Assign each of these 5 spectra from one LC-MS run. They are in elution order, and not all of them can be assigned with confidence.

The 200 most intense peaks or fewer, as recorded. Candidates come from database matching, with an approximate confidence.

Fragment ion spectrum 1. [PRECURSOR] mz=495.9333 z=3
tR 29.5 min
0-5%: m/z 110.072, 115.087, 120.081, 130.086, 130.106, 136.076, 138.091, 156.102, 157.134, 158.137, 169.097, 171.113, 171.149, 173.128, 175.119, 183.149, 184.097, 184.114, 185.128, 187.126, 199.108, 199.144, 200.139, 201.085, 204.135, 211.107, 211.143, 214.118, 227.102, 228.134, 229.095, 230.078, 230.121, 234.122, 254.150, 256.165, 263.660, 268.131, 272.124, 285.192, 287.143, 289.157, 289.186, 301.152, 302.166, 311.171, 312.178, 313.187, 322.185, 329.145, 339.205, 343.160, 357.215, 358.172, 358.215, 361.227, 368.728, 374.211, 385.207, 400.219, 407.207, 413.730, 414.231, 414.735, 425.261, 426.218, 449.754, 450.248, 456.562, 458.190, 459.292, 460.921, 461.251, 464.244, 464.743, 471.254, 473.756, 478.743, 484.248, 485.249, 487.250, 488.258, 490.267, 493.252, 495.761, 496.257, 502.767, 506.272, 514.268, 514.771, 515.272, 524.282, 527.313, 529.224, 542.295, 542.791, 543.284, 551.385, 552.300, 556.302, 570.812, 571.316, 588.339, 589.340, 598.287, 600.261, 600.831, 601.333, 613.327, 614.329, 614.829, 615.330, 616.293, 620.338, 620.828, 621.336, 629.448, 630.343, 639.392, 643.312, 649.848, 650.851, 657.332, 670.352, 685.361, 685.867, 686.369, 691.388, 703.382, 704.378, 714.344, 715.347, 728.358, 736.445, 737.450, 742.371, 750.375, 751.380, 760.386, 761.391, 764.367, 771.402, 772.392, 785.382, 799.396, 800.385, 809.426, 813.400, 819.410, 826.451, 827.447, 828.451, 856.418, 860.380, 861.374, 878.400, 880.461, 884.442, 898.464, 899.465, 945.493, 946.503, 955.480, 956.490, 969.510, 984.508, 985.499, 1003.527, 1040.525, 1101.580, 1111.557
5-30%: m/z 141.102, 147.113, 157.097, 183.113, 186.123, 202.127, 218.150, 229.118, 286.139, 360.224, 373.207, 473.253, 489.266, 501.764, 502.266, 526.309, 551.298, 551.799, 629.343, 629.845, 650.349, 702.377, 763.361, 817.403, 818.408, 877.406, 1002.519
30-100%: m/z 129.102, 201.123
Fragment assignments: -
Proposed sequence: none found
Neutral mass: 1484.778 Da

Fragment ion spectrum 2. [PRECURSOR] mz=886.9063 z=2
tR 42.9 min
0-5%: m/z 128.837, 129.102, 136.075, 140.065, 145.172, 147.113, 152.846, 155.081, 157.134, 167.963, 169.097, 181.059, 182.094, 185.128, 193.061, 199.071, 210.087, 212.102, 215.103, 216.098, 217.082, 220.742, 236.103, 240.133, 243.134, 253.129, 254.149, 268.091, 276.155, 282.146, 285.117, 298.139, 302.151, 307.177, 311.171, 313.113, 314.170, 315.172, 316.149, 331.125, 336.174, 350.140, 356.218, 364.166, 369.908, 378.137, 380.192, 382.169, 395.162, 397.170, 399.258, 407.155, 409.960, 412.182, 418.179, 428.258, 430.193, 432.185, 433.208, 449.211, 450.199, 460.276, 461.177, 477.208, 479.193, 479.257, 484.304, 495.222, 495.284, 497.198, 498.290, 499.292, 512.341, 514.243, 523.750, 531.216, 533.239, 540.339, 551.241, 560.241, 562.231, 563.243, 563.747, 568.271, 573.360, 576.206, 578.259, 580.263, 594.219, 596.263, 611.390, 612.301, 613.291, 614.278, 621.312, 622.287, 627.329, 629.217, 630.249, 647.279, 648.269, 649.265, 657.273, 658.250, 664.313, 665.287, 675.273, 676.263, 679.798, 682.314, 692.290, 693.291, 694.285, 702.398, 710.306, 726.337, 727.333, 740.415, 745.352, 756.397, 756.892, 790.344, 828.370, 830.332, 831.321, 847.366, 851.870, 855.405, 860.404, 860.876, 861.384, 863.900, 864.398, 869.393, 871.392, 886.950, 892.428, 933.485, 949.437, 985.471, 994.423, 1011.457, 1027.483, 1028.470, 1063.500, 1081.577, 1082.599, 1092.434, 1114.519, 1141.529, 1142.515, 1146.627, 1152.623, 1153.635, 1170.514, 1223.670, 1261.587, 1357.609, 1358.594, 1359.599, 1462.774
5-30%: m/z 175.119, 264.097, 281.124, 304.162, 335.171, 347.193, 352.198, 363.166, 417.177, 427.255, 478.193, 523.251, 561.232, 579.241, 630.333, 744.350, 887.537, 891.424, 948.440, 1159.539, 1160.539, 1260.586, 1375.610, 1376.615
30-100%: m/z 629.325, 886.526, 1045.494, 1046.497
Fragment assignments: -
Proposed sequence: no reliable match
Neutral mass: 1771.798 Da

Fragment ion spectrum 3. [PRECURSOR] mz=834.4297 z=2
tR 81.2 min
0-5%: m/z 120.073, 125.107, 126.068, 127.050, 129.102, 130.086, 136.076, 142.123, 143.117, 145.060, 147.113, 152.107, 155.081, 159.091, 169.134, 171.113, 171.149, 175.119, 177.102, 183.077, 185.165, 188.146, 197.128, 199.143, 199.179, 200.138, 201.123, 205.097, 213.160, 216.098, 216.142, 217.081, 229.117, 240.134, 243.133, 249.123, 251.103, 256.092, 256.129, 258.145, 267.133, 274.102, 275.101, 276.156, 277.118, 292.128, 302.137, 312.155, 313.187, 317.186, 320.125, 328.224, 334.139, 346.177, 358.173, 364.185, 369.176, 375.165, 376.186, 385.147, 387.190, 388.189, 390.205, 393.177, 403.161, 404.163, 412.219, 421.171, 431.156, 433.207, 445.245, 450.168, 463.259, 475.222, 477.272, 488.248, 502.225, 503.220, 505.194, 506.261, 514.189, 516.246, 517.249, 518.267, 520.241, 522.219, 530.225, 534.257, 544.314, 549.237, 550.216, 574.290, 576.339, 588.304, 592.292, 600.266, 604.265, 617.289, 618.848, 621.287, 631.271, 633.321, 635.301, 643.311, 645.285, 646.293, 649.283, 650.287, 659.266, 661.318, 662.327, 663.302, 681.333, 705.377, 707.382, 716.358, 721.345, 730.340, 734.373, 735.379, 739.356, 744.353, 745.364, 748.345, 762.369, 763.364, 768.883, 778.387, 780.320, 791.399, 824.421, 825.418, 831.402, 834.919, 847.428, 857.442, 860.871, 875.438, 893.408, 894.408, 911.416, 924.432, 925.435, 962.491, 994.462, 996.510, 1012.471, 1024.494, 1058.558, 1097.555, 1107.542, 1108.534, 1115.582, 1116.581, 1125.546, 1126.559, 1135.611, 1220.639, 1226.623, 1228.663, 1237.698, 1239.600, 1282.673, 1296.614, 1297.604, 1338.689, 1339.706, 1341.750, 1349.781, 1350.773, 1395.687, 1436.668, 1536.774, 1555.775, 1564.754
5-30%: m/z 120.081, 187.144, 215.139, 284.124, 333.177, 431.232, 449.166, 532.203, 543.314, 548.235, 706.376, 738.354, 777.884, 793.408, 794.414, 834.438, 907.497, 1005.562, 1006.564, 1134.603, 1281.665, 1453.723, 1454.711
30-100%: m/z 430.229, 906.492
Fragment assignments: -
Proposed sequence: not identified
Neutral mass: 1666.845 Da

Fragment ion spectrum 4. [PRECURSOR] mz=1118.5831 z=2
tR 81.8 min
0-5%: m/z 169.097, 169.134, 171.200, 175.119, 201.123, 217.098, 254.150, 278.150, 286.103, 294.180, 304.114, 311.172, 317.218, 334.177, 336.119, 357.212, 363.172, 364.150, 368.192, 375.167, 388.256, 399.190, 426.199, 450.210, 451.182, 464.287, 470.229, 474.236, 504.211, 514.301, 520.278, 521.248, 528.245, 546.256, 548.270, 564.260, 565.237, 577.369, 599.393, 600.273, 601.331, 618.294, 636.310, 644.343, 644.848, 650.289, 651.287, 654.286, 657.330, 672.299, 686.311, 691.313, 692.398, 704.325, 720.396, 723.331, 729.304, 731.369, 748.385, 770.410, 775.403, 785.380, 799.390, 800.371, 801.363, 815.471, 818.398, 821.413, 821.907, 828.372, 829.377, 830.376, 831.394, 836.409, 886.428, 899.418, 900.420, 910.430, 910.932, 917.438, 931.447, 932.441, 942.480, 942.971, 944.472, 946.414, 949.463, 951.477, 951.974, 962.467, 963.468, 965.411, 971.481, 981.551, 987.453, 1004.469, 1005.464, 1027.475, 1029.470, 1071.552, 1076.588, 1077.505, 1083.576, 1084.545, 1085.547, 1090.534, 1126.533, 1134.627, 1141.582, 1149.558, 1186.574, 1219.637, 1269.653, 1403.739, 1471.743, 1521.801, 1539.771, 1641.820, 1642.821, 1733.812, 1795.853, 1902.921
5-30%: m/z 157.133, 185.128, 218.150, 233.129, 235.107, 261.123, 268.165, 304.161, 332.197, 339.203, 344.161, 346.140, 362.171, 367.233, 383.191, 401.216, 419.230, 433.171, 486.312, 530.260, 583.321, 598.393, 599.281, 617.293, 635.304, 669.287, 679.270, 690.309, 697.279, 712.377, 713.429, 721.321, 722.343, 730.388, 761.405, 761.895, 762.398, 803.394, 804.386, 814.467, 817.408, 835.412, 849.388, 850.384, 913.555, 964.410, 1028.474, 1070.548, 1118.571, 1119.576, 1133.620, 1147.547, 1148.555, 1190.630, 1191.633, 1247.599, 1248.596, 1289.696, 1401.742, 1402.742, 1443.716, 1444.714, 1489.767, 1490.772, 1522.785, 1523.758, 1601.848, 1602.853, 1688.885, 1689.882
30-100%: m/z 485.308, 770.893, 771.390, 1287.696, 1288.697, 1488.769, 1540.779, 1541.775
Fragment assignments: -
Proposed sequence: unassigned
Neutral mass: 2235.152 Da

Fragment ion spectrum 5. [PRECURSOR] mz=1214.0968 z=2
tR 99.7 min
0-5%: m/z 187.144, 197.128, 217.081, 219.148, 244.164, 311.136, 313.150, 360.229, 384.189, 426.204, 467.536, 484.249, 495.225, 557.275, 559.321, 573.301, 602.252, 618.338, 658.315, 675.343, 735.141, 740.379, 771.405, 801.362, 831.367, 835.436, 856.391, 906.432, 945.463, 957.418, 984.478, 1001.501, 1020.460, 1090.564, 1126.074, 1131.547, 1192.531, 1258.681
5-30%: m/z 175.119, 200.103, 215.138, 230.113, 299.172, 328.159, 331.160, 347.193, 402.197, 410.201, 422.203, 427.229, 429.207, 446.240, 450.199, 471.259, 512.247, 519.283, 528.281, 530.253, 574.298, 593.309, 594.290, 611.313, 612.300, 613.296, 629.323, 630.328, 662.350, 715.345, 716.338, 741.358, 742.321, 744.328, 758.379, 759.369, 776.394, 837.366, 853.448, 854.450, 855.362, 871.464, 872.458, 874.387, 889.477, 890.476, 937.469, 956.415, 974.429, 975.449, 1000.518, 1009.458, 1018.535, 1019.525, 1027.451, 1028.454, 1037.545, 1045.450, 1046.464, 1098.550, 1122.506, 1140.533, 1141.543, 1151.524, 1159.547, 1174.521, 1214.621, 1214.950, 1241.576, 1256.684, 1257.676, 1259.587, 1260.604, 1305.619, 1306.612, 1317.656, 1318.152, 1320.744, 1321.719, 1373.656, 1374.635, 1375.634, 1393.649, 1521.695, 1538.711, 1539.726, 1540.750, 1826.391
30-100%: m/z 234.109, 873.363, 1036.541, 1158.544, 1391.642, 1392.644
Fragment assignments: -
Proposed sequence: none found
Neutral mass: 2426.179 Da

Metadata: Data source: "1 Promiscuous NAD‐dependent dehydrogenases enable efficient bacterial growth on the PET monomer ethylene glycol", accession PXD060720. The sample was obtained from Paracoccus denitrificans SD1. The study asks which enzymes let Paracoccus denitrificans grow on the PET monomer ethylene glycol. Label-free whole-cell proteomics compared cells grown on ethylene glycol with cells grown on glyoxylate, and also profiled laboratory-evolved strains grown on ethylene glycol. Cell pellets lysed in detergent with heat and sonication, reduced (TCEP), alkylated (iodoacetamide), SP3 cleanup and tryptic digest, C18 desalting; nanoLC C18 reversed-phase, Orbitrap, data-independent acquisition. Recorded for this sample: material: cells. The peptides come from proteins digested with trypsin. Mass spectrometer Orbitrap Exploris 480, fragmentation HCD.